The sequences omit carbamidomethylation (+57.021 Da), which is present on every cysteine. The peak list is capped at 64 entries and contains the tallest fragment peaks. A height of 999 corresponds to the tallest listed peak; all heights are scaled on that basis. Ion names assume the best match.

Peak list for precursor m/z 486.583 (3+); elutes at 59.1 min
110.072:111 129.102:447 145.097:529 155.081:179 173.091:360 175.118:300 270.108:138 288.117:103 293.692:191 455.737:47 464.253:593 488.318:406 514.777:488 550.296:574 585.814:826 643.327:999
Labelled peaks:
m/z 175.118: y1 +R
m/z 293.692: y5²⁺
m/z 464.253: y8²⁺ +PED
m/z 514.777: y9²⁺ +T
m/z 550.296: y10²⁺ +A
m/z 585.814: y11²⁺ +A
m/z 643.327: y12²⁺ +D
m/z 173.091: b2 +AT
m/z 288.117: b3 +D
m/z 455.737: y8-NH3²⁺
m/z 155.081: b2-H2O
m/z 270.108: b3-H2O
m/z 145.097: a2
Sequence: ATDAATPEDAALRR
Est. probability: 99%
Runners-up: none
Elemental formula: C59H100N20O23
Share of listed intensity explained: 85%
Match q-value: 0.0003
Measured neutral mass: 1456.727 Da

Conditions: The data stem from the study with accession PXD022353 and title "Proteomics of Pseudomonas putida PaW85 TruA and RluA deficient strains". The sample derives from Pseudomonas putida KT2440. Experimental condition: strain: PaW85 (KT2440 isogenic); material: whole cells; genotype: rluA deletion; medium: M9 glucose + casamino acids; time: mid-log phase. Digest: trypsin. Instrument | LTQ Orbitrap XL.